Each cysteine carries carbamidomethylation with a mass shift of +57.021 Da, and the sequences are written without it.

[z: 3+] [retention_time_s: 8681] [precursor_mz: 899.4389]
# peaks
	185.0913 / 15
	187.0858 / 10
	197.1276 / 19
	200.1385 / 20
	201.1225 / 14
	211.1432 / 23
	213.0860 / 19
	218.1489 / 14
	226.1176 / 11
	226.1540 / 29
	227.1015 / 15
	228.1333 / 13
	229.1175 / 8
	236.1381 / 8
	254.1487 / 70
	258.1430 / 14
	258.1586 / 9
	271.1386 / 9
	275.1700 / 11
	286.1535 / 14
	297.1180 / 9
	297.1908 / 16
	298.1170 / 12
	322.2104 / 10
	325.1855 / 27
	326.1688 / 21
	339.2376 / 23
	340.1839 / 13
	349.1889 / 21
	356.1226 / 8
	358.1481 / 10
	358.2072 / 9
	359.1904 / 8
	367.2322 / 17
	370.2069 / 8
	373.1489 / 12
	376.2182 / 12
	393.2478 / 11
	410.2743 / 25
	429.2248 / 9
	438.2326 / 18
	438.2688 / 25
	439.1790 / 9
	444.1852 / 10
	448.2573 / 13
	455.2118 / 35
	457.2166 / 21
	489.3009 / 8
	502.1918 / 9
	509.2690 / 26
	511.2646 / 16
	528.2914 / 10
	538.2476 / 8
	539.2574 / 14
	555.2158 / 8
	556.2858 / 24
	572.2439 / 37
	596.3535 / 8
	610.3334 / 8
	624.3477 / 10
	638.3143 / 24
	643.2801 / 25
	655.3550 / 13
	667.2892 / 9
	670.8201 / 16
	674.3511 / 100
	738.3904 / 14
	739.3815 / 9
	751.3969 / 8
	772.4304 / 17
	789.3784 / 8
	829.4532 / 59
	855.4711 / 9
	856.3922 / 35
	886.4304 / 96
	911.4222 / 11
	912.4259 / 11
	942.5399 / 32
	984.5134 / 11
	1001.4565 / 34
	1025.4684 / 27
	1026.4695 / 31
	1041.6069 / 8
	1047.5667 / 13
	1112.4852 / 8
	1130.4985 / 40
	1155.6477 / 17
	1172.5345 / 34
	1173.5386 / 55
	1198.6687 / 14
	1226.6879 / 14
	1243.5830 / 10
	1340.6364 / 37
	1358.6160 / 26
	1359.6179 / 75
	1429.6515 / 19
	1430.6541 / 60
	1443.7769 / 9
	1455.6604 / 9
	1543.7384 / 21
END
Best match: VWGNVVTVEWADPIEDPDPEVMAK
Probability correct: 99%
Other contenders: none found
PTMs: none
Molecular formula: C122H182N28O39S
Theoretical neutral mass: 2695.2840 Da
Mass error: +4.0 ppm
Bonds covered: 17 of 23
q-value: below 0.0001
Source protein: Synaptotagmin binding, cytoplasmic RNA interacting protein (SYNCRIP, A0A671U0E9)
Residues: 314-337
Species: Sparus aurata
Annotated peaks:
| m/z | ion |
|---|---|
| 200.1385 | y_2-H2O |
| 201.1225 | y_2-NH3 |
| 218.1489 | y_2 |
| 258.1586 | a_2 |
| 271.1386 | internal GNV |
| 286.1535 | b_2 |
| 326.1688 | internal DPI |
| 340.1839 | internal PIE |
| 349.1889 | y_3 |
| 358.1481 | internal WGN |
| 370.2069 | internal GNVV |
| 373.1489 | internal WAD |
| 429.2248 | a_4 |
| 439.1790 | internal PDPE |
| 448.2573 | y_4 |
| 455.2118 | internal DPIE |
| 457.2166 | b_4 |
| 502.1918 | internal EWAD |
| 528.2914 | a_5 |
| 538.2476 | internal PDPEV |
| 539.2574 | b_5-NH3 |
| 556.2858 | b_5 |
| 655.3550 | b_6 |
| 667.2892 | internal PIEDPD |
| 670.8201 | y_12++ |
| 674.3511 | y_6 |
| 738.3904 | b_7-H2O |
| 739.3815 | b_7-NH3 |
| 789.3784 | y_7 |
| 855.4711 | b_8 |
| 886.4304 | y_8 |
| 984.5134 | b_9 |
| 1001.4565 | y_9 |
| 1112.4852 | y_10-H2O |
| 1130.4985 | y_10 |
| 1243.5830 | y_11 |
| 1340.6364 | y_12 |
| 1455.6604 | y_13 |

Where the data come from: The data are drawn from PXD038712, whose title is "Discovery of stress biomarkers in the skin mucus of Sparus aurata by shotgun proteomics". Taxonomy: Sparus aurata. The sample: material: skin mucus; treatment: hypoxia. Proteins were cut into peptides with trypsin. The mass spectrometer used for acquisition was Q Exactive.